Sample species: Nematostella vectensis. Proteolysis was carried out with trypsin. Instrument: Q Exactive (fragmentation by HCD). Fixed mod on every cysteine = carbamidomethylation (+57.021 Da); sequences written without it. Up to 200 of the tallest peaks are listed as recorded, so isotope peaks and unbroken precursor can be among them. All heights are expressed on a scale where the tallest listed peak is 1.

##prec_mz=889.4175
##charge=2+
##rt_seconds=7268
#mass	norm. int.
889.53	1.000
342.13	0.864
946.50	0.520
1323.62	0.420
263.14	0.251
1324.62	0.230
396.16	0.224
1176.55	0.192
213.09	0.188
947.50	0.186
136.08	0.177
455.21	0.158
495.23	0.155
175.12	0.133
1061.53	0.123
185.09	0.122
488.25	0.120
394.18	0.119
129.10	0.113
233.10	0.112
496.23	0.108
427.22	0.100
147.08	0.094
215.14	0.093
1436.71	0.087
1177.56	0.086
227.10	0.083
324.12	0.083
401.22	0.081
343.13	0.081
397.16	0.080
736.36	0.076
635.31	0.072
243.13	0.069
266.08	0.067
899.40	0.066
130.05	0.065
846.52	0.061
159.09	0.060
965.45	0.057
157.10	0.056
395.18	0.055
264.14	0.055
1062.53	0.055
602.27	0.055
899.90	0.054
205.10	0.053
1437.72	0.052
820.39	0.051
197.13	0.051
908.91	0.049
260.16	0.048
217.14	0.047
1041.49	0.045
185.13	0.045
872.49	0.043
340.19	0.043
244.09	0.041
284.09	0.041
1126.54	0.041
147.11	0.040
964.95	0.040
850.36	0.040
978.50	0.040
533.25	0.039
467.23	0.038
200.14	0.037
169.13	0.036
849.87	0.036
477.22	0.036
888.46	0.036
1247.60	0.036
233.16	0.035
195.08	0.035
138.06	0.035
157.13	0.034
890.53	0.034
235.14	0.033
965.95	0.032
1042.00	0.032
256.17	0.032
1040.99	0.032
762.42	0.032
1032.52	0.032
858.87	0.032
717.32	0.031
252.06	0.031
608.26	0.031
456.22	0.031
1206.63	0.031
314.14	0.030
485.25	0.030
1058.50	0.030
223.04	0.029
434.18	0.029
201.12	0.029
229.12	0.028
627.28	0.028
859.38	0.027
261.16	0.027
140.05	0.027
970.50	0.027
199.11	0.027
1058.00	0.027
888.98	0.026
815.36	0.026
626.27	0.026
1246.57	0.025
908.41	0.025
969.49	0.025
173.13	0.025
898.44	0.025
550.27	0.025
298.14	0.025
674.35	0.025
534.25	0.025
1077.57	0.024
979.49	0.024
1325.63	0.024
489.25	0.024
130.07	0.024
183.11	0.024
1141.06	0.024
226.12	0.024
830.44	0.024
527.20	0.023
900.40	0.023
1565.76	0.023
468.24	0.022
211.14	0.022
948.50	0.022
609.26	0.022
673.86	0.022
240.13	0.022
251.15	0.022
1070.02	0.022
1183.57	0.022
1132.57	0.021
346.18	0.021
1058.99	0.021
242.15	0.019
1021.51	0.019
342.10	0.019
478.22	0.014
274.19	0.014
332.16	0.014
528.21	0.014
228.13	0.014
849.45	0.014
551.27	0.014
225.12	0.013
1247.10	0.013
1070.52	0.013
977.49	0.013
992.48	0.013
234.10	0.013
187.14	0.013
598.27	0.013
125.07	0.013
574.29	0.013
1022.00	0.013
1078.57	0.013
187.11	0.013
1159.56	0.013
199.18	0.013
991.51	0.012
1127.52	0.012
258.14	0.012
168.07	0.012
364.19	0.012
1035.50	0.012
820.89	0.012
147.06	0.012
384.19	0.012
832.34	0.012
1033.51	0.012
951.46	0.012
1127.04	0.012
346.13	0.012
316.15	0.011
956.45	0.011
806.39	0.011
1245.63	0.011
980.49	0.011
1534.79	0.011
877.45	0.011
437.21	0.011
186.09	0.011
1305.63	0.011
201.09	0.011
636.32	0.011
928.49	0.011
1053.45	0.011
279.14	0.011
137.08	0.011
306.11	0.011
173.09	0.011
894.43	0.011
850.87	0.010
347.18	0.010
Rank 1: DPEIFDDPLTFSPER
Probability correct: 99%
Calculated mass: 1776.8206 Da
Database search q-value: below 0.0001
Order not shown by the fragments: D1-P2, P13-E14
Matched peaks:
175.12 y1
401.22 y3
488.25 y4
635.31 y5
736.36 y6
849.45 y7
946.50 y8
1061.53 y9
1176.55 y10
1323.62 y11
1436.71 y12
1565.76 y13
213.09 b2
342.13 b3
455.21 b4
717.32 b6
832.34 b7
384.19 y3-NH3
928.49 y8-H2O
195.08 b2-H2O
324.12 b3-H2O
437.21 b4-H2O
185.09 a2
314.14 a3
427.22 a4
187.14 int LT-CO
197.13 int LT-H2O
199.11 int PE-CO
211.14 int PL
215.14 int LT
225.12 int EI-H2O
227.10 int PE
233.16 int IF-CO
243.13 int EI
261.16 int IF
340.19 int PEI
343.13 b3 13C
456.22 b4 13C
489.25 y4 13C
636.32 y5 13C
947.50 y8 13C
948.50 y8 13C2
1062.53 y9 13C
1177.56 y10 13C
1324.62 y11 13C
1325.63 y11 13C2